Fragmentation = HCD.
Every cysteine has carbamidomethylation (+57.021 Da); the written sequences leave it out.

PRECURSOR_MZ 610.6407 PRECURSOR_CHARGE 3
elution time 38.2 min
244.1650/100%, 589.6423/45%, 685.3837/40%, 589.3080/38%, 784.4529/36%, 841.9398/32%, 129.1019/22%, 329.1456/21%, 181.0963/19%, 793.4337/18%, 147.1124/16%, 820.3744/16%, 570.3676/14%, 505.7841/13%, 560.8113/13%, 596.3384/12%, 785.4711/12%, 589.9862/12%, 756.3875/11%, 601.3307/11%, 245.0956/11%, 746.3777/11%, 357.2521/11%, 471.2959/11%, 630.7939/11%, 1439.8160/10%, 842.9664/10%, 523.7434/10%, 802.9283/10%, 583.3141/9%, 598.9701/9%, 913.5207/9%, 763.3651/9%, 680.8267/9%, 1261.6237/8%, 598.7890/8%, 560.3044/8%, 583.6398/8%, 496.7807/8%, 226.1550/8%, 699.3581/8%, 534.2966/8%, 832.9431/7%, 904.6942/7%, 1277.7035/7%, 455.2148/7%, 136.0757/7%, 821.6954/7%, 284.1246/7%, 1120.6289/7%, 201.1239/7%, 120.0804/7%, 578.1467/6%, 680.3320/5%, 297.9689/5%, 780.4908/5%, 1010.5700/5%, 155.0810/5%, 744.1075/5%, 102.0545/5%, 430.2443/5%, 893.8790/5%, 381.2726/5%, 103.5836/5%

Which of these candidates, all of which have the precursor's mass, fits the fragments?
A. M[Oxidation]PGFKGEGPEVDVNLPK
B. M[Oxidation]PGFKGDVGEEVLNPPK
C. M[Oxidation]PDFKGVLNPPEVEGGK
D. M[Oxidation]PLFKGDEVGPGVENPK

Pick A, M[Oxidation]PGFKGEGPEVDVNLPK.

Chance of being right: 0.99
Peak annotations: 102.0545 [imm(E)], 120.0804 [imm(F)], 129.1019 [y1-H2O], 147.1124 [y1], 155.0810 [PG internal], 226.1550 [y2-H2O], 244.1650 [y2], 245.0956 [b2], 284.1246 [EGP internal], 329.1456 [DVN internal], 357.2521 [y3], 471.2959 [y4], 496.7807 [y9-H2O++], 505.7841 [y9++], 523.7434 [b10++], 534.2966 [y10++], 570.3676 [y5], 630.7939 [b12++], 680.3320 [b13++], 685.3837 [y6], 756.3875 [y14-NH3++], 784.4529 [y7], 793.4337 [y15++], 820.3744 [b8], 832.9431 [y16-H2O++], 841.9398 [y16++], 913.5207 [y8], 1010.5700 [y9]